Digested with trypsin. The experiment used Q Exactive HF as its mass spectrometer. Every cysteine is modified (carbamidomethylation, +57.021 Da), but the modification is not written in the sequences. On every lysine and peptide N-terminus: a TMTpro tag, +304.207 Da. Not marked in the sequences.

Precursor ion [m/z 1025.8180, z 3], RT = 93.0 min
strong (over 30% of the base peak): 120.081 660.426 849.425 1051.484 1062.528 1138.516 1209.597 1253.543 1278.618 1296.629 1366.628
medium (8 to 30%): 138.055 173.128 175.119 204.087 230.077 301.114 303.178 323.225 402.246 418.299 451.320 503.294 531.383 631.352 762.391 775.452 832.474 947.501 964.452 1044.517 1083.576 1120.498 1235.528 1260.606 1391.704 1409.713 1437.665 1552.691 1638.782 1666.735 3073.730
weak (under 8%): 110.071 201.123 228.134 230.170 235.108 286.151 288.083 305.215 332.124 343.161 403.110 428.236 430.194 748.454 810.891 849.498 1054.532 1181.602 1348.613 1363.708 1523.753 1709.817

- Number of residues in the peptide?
  25 amino acid residues.

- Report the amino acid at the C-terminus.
  Arginine (R).

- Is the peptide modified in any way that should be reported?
  Yes, as follows: deamidation on N18.

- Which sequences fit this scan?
  LLEDGDDFSLNDALDSSN(+0.98)SMQTVQR - 99%

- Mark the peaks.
  120.081 → Imm-F
173.128 → int. SL-28
175.119 → y1
201.123 → int. SL
228.134 → int. LN
230.077 → int. ND
235.108 → int. FS
286.151 → y2-17
288.083 → int. DGD
301.114 → int. NDA
303.178 → y2
305.215 → tag ion
343.161 → int. LND
402.246 → y3
403.110 → int. DGDD
418.299 → b1
430.194 → int. SLND
503.294 → y4
531.383 → b2
631.352 → y5
660.426 → b3
762.391 → y6
775.452 → b4
832.474 → b5
849.425 → y7
947.501 → b6
964.452 → y8
1044.517 → b7-18
1051.484 → y9
1062.528 → b7
1120.498 → y10-18
1138.516 → y10
1181.602 → a8
1209.597 → b8
1235.528 → y11-18
1253.543 → y11
1278.618 → b9-18
1296.629 → b9
1348.613 → y12-18
1366.628 → y12
1391.704 → b10-18
1409.713 → b10
1437.665 → y13
1523.753 → b11
1552.691 → y14
1638.782 → b12
1666.735 → y15
1709.817 → b13